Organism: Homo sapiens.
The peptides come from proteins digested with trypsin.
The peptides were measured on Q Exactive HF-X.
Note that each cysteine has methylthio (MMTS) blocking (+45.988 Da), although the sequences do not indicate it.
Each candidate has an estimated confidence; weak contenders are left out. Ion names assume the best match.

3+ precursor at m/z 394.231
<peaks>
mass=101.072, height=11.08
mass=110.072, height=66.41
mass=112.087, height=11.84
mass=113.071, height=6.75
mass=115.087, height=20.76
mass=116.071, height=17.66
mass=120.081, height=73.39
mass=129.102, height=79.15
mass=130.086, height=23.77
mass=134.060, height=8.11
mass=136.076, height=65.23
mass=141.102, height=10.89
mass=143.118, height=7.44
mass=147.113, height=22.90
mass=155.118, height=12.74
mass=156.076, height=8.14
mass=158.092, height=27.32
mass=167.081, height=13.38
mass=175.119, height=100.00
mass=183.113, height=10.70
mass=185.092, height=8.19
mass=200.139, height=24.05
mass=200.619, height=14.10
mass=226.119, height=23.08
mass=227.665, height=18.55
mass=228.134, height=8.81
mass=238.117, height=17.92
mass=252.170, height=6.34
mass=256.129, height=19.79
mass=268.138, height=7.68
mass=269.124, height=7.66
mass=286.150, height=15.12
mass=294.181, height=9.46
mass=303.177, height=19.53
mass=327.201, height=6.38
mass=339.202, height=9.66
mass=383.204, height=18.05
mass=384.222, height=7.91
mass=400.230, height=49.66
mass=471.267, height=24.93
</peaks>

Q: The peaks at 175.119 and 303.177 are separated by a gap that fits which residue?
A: The peaks are 128.058 apart, matching glutamine (Q) with residue mass 128.059.

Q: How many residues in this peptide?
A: The peptide is 11 residues long.

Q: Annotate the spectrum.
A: 101.072 [Imm-Q] | 112.087 [Imm-R-17] | 158.092 [y(1)-17] | 175.119 [y(1)] | 200.139 [a(2)] | 200.619 [y(3)^2] | 228.134 [b(2)] | 238.117 [internal PSA-18] | 256.129 [internal PSA] | 286.150 [y(2)-17] | 303.177 [y(2)] | 339.202 [b(3)-17] | 383.204 [y(3)-17] | 384.222 [internal KPSA] | 400.230 [y(3)] | 471.267 [y(4)]

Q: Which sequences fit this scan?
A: NLKPSAVAPQR
Confidence in the match: firm, 99%
Competing matches: none found

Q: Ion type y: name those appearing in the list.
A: y1, y2, y3 and y4.

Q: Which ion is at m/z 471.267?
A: For m/z 471.267, the assignment is y(4): the last 4 residues (APQR), charge 1+.

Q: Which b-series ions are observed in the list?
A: b2.